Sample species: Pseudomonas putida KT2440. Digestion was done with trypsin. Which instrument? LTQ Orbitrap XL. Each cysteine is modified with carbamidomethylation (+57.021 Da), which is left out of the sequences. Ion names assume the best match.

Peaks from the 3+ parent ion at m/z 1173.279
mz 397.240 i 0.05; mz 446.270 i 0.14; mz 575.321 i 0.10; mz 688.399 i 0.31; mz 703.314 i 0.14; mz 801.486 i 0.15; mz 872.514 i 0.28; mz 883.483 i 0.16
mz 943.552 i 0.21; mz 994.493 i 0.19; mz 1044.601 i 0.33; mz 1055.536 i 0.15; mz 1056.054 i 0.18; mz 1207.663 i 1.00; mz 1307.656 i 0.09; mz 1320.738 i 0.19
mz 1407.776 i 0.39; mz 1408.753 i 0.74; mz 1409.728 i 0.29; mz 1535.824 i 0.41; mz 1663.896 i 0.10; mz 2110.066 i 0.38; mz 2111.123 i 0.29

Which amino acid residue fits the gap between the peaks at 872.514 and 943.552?
With a residue mass of 71.037, alanine (A) matches the gap of 71.038.

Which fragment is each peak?
446.27: y4, 575.32: y5 +E, 688.40: y6 +I, 801.49: y7 +I, 872.51: y8 +A, 943.55: y9 +A, 1044.60: y10 +T, 1207.66: y11 +Y, 1320.74: y12 +I, 1407.78: y13 +S, 1535.82: y14 +Q, 1663.90: y15 +Q, 2110.07: y18 +PYW, 1055.54: y18 2+, 883.48: b8, 1408.75: b13, 397.24: b4-H2O, 703.31: internal-PYWQQ

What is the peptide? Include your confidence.
TLSLPKDQPQQATPYWQQSIYTAAIIEGLTR [90%]